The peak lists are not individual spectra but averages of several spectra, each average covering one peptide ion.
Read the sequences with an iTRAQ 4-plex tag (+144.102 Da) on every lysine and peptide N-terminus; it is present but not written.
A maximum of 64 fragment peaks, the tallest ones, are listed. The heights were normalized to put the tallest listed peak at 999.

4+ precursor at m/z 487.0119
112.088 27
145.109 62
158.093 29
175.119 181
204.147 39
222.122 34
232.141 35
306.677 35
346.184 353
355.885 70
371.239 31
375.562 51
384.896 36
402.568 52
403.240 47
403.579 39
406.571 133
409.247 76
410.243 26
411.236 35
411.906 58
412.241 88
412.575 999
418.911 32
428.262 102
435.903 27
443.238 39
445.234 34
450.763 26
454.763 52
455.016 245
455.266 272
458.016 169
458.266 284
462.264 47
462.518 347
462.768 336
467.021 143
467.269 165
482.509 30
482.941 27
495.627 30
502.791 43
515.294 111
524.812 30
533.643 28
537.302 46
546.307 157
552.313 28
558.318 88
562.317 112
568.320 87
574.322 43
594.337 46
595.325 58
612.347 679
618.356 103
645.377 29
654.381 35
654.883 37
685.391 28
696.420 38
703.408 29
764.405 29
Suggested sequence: SGGPPPKRST[+79.9663]PSGPVR, moderate; else SGGPPPKRS[+79.9663]TPSGPVR, very weak
Explained peaks, assuming the first: y1 175.119 | y3 371.239 | y4 428.262 | y5 515.294 | y6 612.347 | y6²⁺ 306.677 | b1 232.141 | b3 346.184 | b4 443.238 | b8³⁺ 355.885 | b9³⁺ 384.896 | b10³⁺ 445.234 | y1-NH3 158.093 | y4-NH3 411.236 | y6-H2O 594.337 | y6-NH3 595.325 | y11-H3PO4²⁺ 654.381 | b8-NH3²⁺ 524.812 | b10-H3PO4²⁺ 618.356 | a1 204.147 | precursor-H3PO4⁴⁺ 462.518 | precursor-H2O⁴⁺ 482.509 | immonium R-NH3 112.088 | cleaved tag 145.109 | precursor-H3PO4⁴⁺ M+1 462.768 | y11-H3PO4²⁺ M+1 654.883

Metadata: Sample origin: Mus musculus. The experiment used HCD for fragmentation.